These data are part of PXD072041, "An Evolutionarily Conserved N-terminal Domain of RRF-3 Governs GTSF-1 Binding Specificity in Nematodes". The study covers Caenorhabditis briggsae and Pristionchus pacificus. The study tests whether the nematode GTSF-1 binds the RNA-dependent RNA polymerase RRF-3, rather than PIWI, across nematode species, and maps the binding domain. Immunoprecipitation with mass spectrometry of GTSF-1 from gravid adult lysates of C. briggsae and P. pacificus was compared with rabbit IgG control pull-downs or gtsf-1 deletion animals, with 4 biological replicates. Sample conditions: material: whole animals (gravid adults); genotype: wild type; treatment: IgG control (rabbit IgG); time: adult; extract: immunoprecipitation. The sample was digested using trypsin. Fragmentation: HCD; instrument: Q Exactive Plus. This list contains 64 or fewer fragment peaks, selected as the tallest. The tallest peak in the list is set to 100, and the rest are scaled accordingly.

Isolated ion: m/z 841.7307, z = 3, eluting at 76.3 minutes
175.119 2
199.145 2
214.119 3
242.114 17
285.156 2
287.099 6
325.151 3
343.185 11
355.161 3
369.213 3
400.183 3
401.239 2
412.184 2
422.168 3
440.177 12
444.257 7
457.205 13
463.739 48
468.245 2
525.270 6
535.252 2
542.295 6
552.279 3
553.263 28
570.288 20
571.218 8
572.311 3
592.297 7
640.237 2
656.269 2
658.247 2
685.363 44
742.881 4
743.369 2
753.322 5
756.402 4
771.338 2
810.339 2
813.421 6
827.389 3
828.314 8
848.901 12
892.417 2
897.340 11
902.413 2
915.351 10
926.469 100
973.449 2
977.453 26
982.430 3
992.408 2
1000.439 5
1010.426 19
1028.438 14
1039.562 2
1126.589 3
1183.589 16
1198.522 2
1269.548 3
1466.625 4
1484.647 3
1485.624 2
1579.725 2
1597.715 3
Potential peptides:
* DGNLGIP[Oxidation]GSP[Oxidation]GPMGDSIP[Oxidation]GAP[Oxidation]GAP[Oxidation]GVR [uncertain]
* DGNLGIP[Oxidation]GSPGPM[Oxidation]GDSIP[Oxidation]GAP[Oxidation]GAP[Oxidation]GVR [outside chance]
Localization is not certain.
Assigned peaks for the leading candidate:
| m/z | ion |
|---|---|
| 175.119 | y1 |
| 444.257 | y4 |
| 572.311 | y6 |
| 685.363 | y7 |
| 343.185 | y7²⁺ |
| 756.402 | y8 |
| 813.421 | y9 |
| 926.469 | y10 |
| 463.739 | y10²⁺ |
| 1039.562 | y11 |
| 1126.589 | y12 |
| 848.901 | y18²⁺ |
| 892.417 | y19²⁺ |
| 977.453 | y21²⁺ |
| 287.099 | b3 |
| 400.183 | b4 |
| 457.205 | b5 |
| 570.288 | b6 |
| 827.389 | b9 |
| 1597.715 | b17 |
| 214.119 | y4-NH3²⁺ |
| 440.177 | b5-NH3 |
| 552.279 | b6-H2O |
| 553.263 | b6-NH3 |
| 1466.625 | b16-H2O |
| 542.295 | a6 |
| 242.114 | int. P[Oxidation]GA |
| 285.156 | int. GNL |
| 355.161 | int. SP[Oxidation]GP |
| 412.184 | int. P[Oxidation]GAP[Oxidation]G |
| 571.218 | int. P[Oxidation]GPMGD |